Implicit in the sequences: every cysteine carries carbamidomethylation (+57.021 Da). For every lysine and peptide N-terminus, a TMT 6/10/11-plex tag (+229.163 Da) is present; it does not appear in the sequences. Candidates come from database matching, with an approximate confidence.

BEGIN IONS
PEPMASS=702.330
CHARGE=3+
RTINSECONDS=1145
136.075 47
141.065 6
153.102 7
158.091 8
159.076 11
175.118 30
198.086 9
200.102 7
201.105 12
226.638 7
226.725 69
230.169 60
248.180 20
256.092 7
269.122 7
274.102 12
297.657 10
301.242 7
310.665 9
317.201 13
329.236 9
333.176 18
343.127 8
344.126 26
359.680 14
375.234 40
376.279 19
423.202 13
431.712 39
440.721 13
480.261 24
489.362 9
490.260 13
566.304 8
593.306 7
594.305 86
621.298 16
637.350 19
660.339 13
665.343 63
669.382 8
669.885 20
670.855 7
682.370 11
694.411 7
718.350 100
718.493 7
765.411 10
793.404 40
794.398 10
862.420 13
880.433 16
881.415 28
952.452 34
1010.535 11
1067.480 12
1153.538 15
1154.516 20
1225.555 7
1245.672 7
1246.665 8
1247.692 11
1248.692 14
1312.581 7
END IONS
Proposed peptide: SYNAQSASDAYPMDISR
Assignment confidence: almost certain, 99%
PTMs: only the fixed ones; Calculated mass: 2103.9734 Da; Intensity explained: 66%; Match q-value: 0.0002; Precursor neutral mass: 2103.968 Da
Fragment ions: {"y1": 175.12, "y3": 375.23, "y4": 490.26, "y5": 621.30, "y6": 718.35, "y6^2": 359.68, "y7": 881.42, "y8": 952.45, "y9": 1067.48, "y10": 1154.52, "y11": 1225.56, "y12": 1312.58, "b1": 317.20, "b2": 480.26, "b3": 594.31, "b4": 665.34, "b5": 793.40, "b6": 880.43, "b9": 1153.54, "y1-NH3": 158.09, "b6-H2O": 862.42, "a4": 637.35, "a5": 765.41, "internal-SA-H2O": 141.07, "internal-SA": 159.08, "internal-AQ": 200.10, "internal-ASD-H2O": 256.09, "internal-ASD": 274.10, "internal-PMD": 344.13, "immonium Y": 136.08, "tag ion": 230.17, "b5+i": 794.40}

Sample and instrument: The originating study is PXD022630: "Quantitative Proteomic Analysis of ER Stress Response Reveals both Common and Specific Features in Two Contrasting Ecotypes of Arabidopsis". Sample: Arabidopsis thaliana. The sample: material: whole seedlings. Digestion protease: trypsin. Note that the data were acquired on Q Exactive with HCD fragmentation.